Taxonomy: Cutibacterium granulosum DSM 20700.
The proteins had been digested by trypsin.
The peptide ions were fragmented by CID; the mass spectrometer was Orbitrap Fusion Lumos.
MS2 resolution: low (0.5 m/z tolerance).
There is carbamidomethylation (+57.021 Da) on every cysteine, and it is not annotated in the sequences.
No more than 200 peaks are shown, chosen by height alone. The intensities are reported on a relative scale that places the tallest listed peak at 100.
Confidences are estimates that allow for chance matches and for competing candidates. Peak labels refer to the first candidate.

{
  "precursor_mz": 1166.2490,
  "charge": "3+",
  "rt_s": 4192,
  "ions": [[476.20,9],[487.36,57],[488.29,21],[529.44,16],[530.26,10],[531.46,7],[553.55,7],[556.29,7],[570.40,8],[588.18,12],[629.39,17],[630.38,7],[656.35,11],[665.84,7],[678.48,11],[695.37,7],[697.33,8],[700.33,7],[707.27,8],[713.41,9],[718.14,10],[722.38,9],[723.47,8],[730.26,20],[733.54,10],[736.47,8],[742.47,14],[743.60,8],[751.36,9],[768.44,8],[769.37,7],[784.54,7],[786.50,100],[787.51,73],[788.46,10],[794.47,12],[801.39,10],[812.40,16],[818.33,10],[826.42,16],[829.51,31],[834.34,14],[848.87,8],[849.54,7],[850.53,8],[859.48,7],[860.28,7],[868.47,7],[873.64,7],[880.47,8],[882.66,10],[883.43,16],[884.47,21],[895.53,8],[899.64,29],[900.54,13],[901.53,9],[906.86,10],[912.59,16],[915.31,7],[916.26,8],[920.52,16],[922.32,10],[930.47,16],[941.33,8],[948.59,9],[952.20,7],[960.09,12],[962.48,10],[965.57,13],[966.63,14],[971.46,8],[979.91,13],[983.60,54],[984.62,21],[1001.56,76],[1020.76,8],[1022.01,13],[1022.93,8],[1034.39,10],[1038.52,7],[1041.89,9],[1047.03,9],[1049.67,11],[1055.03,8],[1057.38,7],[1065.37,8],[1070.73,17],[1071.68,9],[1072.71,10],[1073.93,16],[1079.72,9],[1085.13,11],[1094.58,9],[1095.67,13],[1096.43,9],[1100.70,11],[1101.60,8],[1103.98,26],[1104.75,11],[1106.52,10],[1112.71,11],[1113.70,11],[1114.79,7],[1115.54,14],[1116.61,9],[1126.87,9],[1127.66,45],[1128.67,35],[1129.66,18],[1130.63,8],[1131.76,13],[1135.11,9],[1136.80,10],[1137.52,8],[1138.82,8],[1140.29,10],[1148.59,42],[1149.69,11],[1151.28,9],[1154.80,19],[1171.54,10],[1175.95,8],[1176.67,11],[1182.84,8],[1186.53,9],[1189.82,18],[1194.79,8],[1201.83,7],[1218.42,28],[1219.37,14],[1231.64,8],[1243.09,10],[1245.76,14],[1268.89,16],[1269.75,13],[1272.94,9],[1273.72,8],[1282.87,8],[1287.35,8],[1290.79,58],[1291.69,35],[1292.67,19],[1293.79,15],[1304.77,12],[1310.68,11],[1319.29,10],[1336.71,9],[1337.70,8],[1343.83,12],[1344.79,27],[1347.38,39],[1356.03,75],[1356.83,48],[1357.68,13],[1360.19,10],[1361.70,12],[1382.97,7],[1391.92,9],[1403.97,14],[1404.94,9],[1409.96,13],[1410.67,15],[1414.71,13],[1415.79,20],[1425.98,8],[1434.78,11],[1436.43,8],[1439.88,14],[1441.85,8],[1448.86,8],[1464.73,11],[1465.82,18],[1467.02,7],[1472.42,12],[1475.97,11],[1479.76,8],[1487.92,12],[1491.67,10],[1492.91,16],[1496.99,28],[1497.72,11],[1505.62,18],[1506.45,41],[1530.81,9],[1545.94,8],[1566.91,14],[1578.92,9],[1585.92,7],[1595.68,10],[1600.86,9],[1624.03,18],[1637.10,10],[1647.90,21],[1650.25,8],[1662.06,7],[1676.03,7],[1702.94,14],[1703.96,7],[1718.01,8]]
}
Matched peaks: 487.36: y4+, 488.29: y4+ isotope, 570.40: y5-H2O+, 768.44: y7-H2O+, 786.50: y7+, 899.64: y8+, 900.54: y8+ isotope, 948.59: y18++, 960.09: b18++, 1070.73: y10+, 1071.68: y10+ isotope, 1127.66: y11+, 1128.67: y11+ isotope, 1290.79: y12+, 1291.69: y12+ isotope, 1304.77: y25++, 1343.83: b12+, 1356.03: b26++, 1600.86: b15+
Leading candidate: LITQLFGDRAEVAN[Deamidated]ATGCSSIYGGNLPTTPWGK with an M+1 precursor - 0.20 or LITQLFGDR[Deamidated]AEVAN[Deamidated]ATGCSSIYGGNLPTTPWGK - 0.20 or LITQ[Deamidated]LFGDRAEVANATGCSSIYGGNLPTTPWGK with an M+1 precursor - 0.20 or LITQ[Deamidated]LFGDRAEVAN[Deamidated]ATGCSSIYGGNLPTTPWGK - 0.20 or none of these - 0.20